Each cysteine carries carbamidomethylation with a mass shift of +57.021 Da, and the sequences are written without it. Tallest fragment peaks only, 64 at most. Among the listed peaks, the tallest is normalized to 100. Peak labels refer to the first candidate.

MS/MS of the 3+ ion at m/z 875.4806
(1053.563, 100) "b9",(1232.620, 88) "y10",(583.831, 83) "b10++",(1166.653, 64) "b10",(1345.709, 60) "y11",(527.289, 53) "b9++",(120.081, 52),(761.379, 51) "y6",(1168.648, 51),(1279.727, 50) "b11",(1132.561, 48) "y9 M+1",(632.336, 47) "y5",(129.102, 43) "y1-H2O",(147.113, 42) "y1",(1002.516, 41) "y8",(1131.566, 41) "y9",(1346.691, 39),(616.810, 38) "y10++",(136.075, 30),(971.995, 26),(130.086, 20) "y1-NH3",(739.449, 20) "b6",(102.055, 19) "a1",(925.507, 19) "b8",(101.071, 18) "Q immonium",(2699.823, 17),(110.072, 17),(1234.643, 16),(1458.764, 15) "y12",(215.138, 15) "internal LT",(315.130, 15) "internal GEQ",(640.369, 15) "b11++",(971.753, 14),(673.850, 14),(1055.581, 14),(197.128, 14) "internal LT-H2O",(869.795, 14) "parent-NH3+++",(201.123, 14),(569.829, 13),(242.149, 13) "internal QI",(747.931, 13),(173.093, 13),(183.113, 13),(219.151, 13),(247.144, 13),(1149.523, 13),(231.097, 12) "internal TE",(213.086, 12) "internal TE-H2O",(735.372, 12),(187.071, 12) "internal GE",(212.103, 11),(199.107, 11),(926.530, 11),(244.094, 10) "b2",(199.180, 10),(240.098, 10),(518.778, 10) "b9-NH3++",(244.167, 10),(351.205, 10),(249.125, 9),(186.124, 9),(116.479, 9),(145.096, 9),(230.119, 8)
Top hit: ENIRLLGEQIILTEQLEAEREK, firm
Formula: C113H194N32O39
Monoisotopic mass: 2623.4181 Da
Error: +0.7 ppm
Precursor neutral mass: 2623.420 Da
Stretches of unproven order: E1-N2, I3-L6, G7-E8, Q15-L16, A18-E21

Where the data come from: Origin (species): Homo sapiens. Conditions of this sample: method: Q Exactive, LC-MS/MS. Protein digestion was performed with trypsin. Fragmentation mode: HCD.